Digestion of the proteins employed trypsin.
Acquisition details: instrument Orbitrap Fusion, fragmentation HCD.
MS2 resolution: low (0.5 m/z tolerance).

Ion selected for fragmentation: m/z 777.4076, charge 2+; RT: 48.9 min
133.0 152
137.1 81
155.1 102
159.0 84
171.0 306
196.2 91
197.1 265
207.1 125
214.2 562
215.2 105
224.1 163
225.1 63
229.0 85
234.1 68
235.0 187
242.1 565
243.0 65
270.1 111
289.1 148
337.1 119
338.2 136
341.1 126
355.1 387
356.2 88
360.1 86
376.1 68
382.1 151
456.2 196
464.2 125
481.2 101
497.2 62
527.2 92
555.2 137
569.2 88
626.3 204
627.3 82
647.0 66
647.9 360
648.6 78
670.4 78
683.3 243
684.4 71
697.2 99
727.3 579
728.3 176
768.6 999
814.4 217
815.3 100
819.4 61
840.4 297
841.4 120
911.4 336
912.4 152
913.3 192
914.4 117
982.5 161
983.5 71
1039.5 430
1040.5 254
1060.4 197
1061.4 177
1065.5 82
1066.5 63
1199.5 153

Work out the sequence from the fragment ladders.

Converting the precursor at m/z 777.4076 (2+) to neutral mass gives 1552.801 Da.

With water plus a proton (19.018) as the starting point, the y ladder from the C-terminus reads:
y ion 155.1: +136.1 = a gap of unknown composition
y ion 270.1: +115.0 = D
y ion 341.1: +71.0 = A
y ion 456.2: +115.1 = D
y ion 569.2: +113.0 = L/I
y ion 670.4: +101.2 = T
y ion 727.3: +56.9 = G
y ion 840.4: +113.1 = L/I
y ion 911.4: +71.0 = A
y ion 982.5: +71.1 = A
y ion 1039.5: +57.0 = G
y ion 1199.5: +160.0 = C(+57.02)
What remains between the final y ion and the whole peptide (MH+)? 354.3 = a gap of unknown composition

The b-ion series, read from the N-terminus, with a start of 1.007 (one proton):
b2 242.1: +241.1 = a gap (could be K/Q + L/I, in either order)
b3 355.1: +113.0 = L/I

The steps fix {241.1}LC[Carbamidomethyl]GAALGTLDAD{136.1}, where a mass stands for residues that they leave open. L is written for L/I.

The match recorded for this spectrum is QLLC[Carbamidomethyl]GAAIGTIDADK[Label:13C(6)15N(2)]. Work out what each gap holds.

241.1: QL, 241.143 by calculation
136.1: K[Label:13C(6)15N(2)], 136.109 by calculation
Calculated mass 1552.801 Da; observed 1552.801 Da.

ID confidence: 0.99
Peaks accounted for: 137.1 = y1-H2O+; 155.1 = y1+; 214.2 = a2+; 224.1 = b2-H2O+; 242.1 = b2+; 270.1 = y2+; 337.1 = b3-H2O+; 338.2 = b3-NH3+; 341.1 = y3+; 355.1 = b3+; 356.2 = b3+ iso1; 456.2 = y4+; 497.2 = b4-H2O+; 555.2 = b5-NH3+; 569.2 = y5+; 626.3 = b6-NH3+; 627.3 = b6-NH3+ iso1; 647.9 = y13-H2O++; 670.4 = y6+; 697.2 = b7-NH3+; 727.3 = y7+; 728.3 = y7+ iso1; 768.6 = parent-H2O++; 840.4 = y8+; 841.4 = y8+ iso1; 911.4 = y9+; 912.4 = y9+ iso1; 982.5 = y10+; 983.5 = y10+ iso1; 1039.5 = y11+; 1040.5 = y11+ iso1; 1199.5 = y12+